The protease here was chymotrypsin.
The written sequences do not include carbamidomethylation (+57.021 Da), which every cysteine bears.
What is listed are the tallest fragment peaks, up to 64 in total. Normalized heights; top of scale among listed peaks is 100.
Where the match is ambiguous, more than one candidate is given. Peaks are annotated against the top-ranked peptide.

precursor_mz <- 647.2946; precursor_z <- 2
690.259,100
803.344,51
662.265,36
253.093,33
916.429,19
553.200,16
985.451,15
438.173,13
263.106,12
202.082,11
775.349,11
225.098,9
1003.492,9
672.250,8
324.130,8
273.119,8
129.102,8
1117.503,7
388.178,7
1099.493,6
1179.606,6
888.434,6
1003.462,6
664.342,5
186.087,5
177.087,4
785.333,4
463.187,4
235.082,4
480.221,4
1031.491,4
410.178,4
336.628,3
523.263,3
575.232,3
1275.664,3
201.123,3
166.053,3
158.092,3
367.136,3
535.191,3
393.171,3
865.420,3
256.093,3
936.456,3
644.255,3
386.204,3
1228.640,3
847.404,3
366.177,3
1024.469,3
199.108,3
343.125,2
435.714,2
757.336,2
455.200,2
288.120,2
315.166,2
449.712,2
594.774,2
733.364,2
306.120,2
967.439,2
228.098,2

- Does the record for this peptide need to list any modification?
  No modifications to list.

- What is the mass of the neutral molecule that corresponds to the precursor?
  From (m/z − 1.00728) × 2 we get 1292.575 Da.

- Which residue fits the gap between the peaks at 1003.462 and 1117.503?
  The gap amounts to 114.041; the matching residue is asparagine (N) at residue mass 114.043.

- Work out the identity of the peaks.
  int. AN-28 = 158.092, y2 = 177.087, int. AN = 186.087, int. IS = 201.123, int. SN = 202.082, a2 = 225.098, b2-18 = 235.082, b2 = 253.093, y3-18 = 273.119, b3-18 = 306.120, int. ISN = 315.166, b3 = 324.130, b6-18(2+) = 336.628, int. DHI = 366.177, int. NDH = 367.136, int. ISNA = 386.204, b7-18(2+) = 393.171, a4 = 410.178, b4 = 438.173, b8-18(2+) = 449.712, int. NDHI = 480.221, b5-18 = 535.191, b5 = 553.200, b11(2+) = 594.774, a6 = 662.265, b6-18 = 672.250, b6 = 690.259, a7 = 775.349, b7-18 = 785.333, b7 = 803.344, a8 = 888.434, b8 = 916.429, b9-18 = 985.451, b9 = 1003.462, y10-17 = 1024.469, b10-18 = 1099.493, b10 = 1117.503

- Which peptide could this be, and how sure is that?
  DHANDHIISNAS
Match probability: 0.99

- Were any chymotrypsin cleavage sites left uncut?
  There are none.

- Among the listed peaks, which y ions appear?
  y2.

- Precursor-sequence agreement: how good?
  Theoretical m/z = 647.2945, thus error = +0.1 ppm.

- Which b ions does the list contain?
  b2, b3, b4, b5, b6, b7, b8, b9, b10 and b11.